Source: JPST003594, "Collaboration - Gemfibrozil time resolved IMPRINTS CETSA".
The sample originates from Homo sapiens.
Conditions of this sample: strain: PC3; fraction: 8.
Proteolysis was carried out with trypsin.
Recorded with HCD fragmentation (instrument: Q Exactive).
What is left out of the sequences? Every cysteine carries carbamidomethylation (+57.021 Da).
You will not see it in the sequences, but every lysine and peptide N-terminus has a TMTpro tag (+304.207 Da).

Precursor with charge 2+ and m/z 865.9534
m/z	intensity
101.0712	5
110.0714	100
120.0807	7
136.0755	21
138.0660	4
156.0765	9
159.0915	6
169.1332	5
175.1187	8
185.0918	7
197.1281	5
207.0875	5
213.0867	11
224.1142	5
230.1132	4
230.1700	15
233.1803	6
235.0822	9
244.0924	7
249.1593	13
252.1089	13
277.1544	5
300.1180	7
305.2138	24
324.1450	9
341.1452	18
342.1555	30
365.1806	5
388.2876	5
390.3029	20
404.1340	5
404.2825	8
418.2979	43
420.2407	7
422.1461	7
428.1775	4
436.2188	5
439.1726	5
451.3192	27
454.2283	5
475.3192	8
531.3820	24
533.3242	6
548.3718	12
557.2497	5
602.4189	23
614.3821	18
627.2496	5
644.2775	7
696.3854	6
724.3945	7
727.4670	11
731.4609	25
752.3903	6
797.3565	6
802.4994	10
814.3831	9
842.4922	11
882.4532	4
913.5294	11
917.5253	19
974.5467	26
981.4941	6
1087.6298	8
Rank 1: ILAEADGLSTNHW
Confidence: near certain
Modifications: only the fixed ones; Molecular formula: C71[13C]7H120N18[15N]2O24; Monoisotopic mass: 1729.8960 Da; Intensity explained: 55%; Bond coverage: 10 of 12; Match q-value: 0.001; Protein: N-acetyl-D-glucosamine kinase (NAGK, Q9UJ70); Residues: 26-38; Termini: one end was not made by the enzyme; Order not fixed by the main ion series: T10-N11, H12-W13
Peak assignments: y2 at 342.1555, y4 at 557.2497, y5 at 644.2775, y7 at 814.3831, b1 at 418.2979, b2 at 531.3820, b3 at 602.4189, b4 at 731.4609, b5 at 802.4994, b6 at 917.5253, b7 at 974.5467, b8 at 1087.6298, y2-H2O at 324.1450, y3-NH3 at 439.1726, y5-NH3 at 627.2496, y7-NH3 at 797.3565, a1 at 390.3029, int(NH-CO) at 224.1142, int(ADG) at 244.0924, int(NH) at 252.1089, imm H at 110.0714, imm W at 159.0915, cleaved tag at 305.2138